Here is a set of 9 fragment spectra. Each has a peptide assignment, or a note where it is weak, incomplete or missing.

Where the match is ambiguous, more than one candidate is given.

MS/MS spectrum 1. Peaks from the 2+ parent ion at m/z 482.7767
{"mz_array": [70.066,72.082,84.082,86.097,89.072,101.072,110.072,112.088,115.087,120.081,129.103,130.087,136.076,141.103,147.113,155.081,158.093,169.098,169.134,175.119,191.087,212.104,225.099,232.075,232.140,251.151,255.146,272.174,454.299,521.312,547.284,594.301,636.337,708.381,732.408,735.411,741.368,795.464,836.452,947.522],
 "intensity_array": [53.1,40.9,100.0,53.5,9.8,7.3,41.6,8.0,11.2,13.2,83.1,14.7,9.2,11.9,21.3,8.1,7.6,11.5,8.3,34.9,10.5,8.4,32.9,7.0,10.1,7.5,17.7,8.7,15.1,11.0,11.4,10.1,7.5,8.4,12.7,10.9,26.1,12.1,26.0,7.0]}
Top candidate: KTVDFGAVK, 99%
Protein match: PASTA domain protein (SRIMR7_06685, A0ABY3YVX2)
Assigned peaks:
mz,ion
72.082,immonium V
84.082,immonium K-NH3
120.081,immonium F
129.103,y1-H2O
130.087,y1-NH3
147.113,y1
521.312,y5
636.337,y6
735.411,y7
836.452,y8

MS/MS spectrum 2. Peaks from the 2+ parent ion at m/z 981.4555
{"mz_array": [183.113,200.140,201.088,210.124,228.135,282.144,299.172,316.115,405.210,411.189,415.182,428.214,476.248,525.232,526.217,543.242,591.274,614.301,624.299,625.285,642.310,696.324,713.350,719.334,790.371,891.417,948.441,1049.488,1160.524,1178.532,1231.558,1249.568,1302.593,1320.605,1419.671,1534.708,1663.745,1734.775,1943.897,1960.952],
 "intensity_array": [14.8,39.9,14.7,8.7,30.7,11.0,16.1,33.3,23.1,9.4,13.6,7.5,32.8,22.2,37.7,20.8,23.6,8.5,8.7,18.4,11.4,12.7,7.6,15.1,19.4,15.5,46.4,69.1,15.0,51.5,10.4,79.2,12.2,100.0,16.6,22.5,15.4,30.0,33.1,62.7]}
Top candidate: QVAEDVAAETGTAQDAGGSGK, 99%
Protein match: DNA ligase-like protein (SRIMR7_08175, A0ABY3YWB2)
Assigned peaks:
mz,ion
200.140,a2
201.088,int. AE
210.124,b2-H2O
228.135,b2
282.144,b3-NH3
299.172,b3
316.115,int. AED
405.210,y5
411.189,b4-NH3
415.182,int. VAED
428.214,b4
476.248,y6
525.232,b5-H2O
526.217,b5-NH3
543.242,b5
591.274,y7
624.299,b6-H2O
625.285,y14^2
642.310,b6
696.324,b7-NH3
713.350,b7
719.334,y8
790.371,y9
891.417,y10
948.441,y11
1049.488,y12
1160.524,y13-H2O
1178.532,y13
1231.558,y14-H2O
1249.568,y14
1302.593,y15-H2O
1320.605,y15
1419.671,y16
1534.708,y17
1663.745,y18
1734.775,y19

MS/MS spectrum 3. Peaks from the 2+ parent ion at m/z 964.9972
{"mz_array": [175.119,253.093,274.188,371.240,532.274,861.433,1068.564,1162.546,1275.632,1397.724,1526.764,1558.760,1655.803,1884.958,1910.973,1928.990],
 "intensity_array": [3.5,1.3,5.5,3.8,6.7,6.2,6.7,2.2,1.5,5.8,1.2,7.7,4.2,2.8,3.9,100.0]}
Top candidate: LTRPWLWDTLDEEVR, 99%
Protein match: DUF2264 domain-containing protein (SRIMR7_22635, A0ABY3Z3V7)
Assigned peaks:
mz,ion
175.119,y1
274.188,y2
371.240,b3
532.274,y4
861.433,y7
1068.564,b8
1162.546,y9
1275.632,y10
1397.724,b11
1526.764,b12
1558.760,y12
1655.803,b13
1928.990,parent

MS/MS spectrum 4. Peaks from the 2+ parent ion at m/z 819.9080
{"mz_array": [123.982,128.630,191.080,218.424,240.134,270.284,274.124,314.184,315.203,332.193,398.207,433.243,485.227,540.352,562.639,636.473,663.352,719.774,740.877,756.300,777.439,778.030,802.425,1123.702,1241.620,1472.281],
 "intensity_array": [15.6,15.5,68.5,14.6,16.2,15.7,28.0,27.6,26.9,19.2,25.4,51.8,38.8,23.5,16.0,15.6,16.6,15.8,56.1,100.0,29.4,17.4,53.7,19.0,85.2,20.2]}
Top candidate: TGPAAGGDSADGAAPKPAK, 60%
Assigned peaks:
mz,ion
240.134,int. PAA
315.203,y3
398.207,b5
540.352,y5
740.877,y17^2
1241.620,y14

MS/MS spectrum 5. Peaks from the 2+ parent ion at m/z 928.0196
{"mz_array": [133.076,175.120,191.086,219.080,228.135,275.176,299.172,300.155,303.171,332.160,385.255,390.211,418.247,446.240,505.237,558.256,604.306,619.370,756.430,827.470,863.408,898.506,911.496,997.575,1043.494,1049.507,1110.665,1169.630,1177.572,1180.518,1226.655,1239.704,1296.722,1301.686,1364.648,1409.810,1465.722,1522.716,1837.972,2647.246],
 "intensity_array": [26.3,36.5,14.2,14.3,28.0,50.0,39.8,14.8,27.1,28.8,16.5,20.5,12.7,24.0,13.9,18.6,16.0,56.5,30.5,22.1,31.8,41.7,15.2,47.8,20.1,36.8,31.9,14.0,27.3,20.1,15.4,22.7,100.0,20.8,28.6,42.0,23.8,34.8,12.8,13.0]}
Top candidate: LNAFLGEIVAAHPHPIR, 99%
Protein match: GTPase Der (der, A0ABY3ZAF7)
Assigned peaks:
mz,ion
175.120,y1
228.135,b2
299.172,b3
300.155,int. LGE
385.255,y3
418.247,a4
446.240,b4
619.370,y5
756.430,y6
827.470,y7
898.506,y8
997.575,y9
1110.665,y10
1239.704,y11
1296.722,y12
1409.810,y13

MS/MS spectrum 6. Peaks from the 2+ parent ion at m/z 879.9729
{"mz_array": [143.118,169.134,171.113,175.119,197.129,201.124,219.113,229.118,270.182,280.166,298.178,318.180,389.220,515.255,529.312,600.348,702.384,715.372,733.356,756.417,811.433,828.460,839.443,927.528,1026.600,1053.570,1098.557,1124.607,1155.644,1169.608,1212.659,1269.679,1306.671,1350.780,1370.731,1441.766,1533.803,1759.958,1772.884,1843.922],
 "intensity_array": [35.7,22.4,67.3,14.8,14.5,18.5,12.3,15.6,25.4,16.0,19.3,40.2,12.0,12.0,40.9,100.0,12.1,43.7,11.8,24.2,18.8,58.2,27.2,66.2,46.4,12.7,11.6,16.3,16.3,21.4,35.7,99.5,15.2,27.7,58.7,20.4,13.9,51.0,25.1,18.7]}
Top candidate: AVFATGGEVVLDAPLSGR, 90%
Assigned peaks:
mz,ion
143.118,a2
171.113,b2
175.119,y1
201.124,int. LS
219.113,int. FA
229.118,int. EV
280.166,int. PLS-H2O
298.178,int. PLS
318.180,b3
389.220,b4
529.312,y5
600.348,y6
715.372,y7
733.356,b8
811.433,y8-NH3
828.460,y8
927.528,y9
1026.600,y10
1155.644,y11
1212.659,y12
1269.679,y13
1370.731,y14
1441.766,y15

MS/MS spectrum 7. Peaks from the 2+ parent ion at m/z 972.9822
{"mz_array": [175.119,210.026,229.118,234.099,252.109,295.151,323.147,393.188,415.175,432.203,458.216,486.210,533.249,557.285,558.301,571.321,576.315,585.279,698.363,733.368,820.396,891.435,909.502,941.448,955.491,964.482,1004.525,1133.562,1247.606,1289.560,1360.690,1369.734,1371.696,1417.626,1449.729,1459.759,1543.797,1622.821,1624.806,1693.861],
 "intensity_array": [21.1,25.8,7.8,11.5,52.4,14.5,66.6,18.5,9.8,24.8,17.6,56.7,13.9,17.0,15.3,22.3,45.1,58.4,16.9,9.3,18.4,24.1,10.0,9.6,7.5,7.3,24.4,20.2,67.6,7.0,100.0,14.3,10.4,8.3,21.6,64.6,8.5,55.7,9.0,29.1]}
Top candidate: GGHAYVINELASTVTPC(cam)R, 99%
Protein match: 6-phosphogluconolactonase (pgl1, A0ABY3YUQ4)
Assigned peaks:
mz,ion
175.119,y1
234.099,b3-H2O
252.109,b3
295.151,a4
323.147,b4
415.175,y3-NH3
432.203,y3
458.216,a5
486.210,b5
533.249,y4
557.285,a6
585.279,b6
698.363,b7
733.368,y6
820.396,y7
891.435,y8
941.448,b9
1004.525,y9
1133.562,y10
1247.606,y11
1360.690,y12
1459.759,y13
1622.821,y14
1693.861,y15

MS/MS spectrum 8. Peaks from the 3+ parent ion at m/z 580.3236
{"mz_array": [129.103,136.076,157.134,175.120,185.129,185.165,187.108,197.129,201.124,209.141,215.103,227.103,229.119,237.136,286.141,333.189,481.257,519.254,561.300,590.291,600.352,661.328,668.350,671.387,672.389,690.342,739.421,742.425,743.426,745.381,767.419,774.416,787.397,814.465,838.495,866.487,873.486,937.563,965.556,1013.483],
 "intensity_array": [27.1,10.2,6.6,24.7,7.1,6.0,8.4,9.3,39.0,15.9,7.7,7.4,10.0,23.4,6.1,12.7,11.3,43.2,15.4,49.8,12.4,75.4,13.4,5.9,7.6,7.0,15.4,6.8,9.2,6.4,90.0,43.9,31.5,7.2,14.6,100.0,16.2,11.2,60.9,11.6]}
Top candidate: SANRPAAVVVLAAGEGTR, 99%
Protein match: Bifunctional protein GlmU (glmU, A0ABY3ZA39)
Assigned peaks:
mz,ion
157.134,int. LA-CO
175.120,y1
185.129,int. LA
333.189,y3
519.254,y5
590.291,y6
661.328,y7
668.350,b7
739.421,a8
767.419,b8
774.416,y8
838.495,a9
866.487,b9
873.486,y9
937.563,a10
965.556,b10

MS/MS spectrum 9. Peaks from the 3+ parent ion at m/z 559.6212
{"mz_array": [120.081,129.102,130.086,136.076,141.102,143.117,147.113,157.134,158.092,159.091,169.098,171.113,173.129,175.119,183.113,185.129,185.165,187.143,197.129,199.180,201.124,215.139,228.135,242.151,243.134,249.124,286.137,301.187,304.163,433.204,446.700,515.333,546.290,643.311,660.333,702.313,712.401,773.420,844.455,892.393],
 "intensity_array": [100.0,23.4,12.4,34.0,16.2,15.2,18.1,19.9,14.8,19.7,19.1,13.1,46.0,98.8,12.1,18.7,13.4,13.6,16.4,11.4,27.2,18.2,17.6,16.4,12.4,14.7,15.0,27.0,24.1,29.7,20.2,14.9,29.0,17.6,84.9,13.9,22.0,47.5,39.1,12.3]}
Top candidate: FEDGTLGLALNLEER, 99%
Protein match: ATP synthase subunit alpha (atpA, A0ABY3Z0A8)
Assigned peaks:
mz,ion
120.081,immonium F
143.117,int. LG-CO
157.134,int. LA-CO
158.092,y1-NH3
171.113,int. LG
175.119,y1
185.129,int. LA
187.143,int. TL-CO
197.129,int. TL-H2O
215.139,int. TL
228.135,int. LN
242.151,int. GLA
243.134,int. LE
249.124,a2
304.163,y2
433.204,y3
546.290,y4
643.311,y5-NH3
660.333,y5
702.313,b7-H2O
773.420,y6
844.455,y7

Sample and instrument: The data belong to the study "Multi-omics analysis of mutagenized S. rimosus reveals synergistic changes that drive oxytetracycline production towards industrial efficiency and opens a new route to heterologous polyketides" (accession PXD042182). Organism of origin: Streptomyces rimosus subsp. rimosus. The peptides result from digestion with trypsin. The spectra were recorded on Q Exactive HF. Where isotope peaks gave a fragment's charge, it was converted to its singly charged m/z.